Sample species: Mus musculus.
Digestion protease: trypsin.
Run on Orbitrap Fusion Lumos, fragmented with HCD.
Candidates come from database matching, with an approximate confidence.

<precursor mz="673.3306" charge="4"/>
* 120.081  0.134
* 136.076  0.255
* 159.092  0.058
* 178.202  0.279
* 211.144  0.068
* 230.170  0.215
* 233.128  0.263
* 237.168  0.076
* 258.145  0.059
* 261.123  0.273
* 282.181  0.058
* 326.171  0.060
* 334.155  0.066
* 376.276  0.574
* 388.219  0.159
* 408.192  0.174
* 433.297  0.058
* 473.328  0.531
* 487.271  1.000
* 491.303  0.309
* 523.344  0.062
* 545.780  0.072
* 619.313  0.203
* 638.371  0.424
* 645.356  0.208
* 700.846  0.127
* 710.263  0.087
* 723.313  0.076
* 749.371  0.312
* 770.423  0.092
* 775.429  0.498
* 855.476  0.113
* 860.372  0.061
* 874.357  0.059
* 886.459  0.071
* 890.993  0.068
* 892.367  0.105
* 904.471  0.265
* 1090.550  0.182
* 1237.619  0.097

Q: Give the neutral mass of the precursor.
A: 2689.293 Da, the result of (m/z minus 1.00728) times 4.

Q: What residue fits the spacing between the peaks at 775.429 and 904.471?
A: The step is 129.042; glutamate (E) has residue mass 129.043 and matches it.

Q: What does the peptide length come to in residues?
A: 20 amino acid residues.

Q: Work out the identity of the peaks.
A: 376.276 is y1 +K[+229.1629], 491.303 is y2 +D, 638.371 is y3 +F, 775.429 is y4 +H, 388.219 is y4^2, 904.471 is y5 +E, 1090.550 is y6 +W, 545.780 is y6^2, 1237.619 is y7 +F, 619.313 is y7^2, 700.846 is y8^2 +Y, 749.371 is y9^2 +P, 710.263 is b6, 886.459 is y5-H2O, 892.367 is b8-H2O, 211.144 is int. LP, 233.128 is int. PY-CO, 258.145 is int. SVA, 261.123 is int. PY, 282.181 is int. ALP, 334.155 is int. FW, 408.192 is int. PYF, 723.313 is int. PYFWE, 860.372 is int. PYFWEH, 120.081 is Imm-F, 136.076 is Imm-Y, 159.092 is Imm-W, 230.170 is intact tag

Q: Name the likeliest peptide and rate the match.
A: YSNEDTLSVALPYFWEHFDK[+229.1629] 99%